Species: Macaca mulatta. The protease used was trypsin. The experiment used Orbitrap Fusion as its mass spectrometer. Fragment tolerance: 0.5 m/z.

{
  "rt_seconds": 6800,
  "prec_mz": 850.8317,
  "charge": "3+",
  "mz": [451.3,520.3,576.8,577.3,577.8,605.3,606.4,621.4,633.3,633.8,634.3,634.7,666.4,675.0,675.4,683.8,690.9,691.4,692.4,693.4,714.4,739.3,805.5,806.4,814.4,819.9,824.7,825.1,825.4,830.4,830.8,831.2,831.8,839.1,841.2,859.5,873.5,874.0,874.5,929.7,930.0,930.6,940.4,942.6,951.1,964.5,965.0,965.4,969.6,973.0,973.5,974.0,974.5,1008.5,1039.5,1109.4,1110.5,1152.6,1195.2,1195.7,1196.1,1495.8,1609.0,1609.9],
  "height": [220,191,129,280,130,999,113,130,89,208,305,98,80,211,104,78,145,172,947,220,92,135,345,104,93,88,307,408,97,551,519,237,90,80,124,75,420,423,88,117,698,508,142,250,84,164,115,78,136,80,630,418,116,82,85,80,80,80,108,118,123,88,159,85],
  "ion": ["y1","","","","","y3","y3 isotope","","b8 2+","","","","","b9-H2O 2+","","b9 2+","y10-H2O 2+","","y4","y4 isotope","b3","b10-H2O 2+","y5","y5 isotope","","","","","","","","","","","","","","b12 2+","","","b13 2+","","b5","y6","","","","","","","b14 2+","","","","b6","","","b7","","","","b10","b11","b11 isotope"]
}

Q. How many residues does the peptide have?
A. Peptide length = 17 residues.

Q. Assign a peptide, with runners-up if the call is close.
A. [+304.2071]-YVFPEVLLTEIHLSPGK[+304.2071] - firm